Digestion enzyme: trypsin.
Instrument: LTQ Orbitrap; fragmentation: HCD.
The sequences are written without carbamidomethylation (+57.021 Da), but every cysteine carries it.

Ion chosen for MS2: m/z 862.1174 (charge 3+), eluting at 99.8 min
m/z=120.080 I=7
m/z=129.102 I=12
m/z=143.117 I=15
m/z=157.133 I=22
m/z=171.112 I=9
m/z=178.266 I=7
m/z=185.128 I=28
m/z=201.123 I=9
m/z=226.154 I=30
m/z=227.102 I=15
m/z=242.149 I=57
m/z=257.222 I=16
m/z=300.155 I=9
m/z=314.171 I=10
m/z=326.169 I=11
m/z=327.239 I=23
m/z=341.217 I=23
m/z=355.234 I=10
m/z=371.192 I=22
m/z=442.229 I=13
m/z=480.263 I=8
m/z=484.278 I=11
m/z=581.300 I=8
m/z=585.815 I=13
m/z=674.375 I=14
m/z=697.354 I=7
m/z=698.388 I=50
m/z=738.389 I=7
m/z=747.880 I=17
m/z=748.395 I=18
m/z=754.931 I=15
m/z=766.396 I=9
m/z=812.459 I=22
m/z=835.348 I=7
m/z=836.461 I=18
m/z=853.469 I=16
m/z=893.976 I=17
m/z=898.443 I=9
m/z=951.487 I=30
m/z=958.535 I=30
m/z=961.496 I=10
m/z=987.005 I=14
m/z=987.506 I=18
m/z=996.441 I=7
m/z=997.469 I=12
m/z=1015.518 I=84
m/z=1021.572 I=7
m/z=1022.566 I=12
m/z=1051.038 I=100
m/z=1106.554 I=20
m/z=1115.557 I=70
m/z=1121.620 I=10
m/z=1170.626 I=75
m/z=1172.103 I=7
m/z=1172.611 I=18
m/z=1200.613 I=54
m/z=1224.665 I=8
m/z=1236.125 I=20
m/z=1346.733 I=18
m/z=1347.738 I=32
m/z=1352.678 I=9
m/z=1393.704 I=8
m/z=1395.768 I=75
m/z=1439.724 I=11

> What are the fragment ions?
{"812.46": "y7", "1170.63": "y10", "585.82": "y10++", "1395.77": "y12", "698.39": "y12++", "754.93": "y13++", "836.46": "y14++", "893.98": "y15++", "951.49": "y16++", "987.01": "y17++", "1015.52": "y18++", "1051.04": "y19++", "1115.56": "y20++", "1172.10": "y21++", "1200.61": "y22++", "1236.13": "y23++", "185.13": "b2", "242.15": "b3", "355.23": "b4", "484.28": "b5", "1106.55": "y20-H2O++", "747.88": "b15-NH3++", "157.13": "a2", "327.24": "a4", "143.12": "int. GL-CO", "171.11": "int. GL", "226.15": "int. PK", "300.16": "int. GLE", "314.17": "int. LEA", "371.19": "int. AGLE", "120.08": "F immonium", "987.51": "y17++ M+1", "1172.61": "y21++ M+1"}

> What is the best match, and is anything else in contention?
1. IAGLEAGADDYLPKPFNPNELLAR (confidence 99%)

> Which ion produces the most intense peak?
Peak at m/z 1051.038, assigned y19++: the last 19 residues (AGADDYLPKPFNPNELLAR), charge 2+.

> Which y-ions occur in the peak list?
y7, y10, y12, y13, y14, y15, y16, y17, y18, y19, y20, y21, y22 and y23.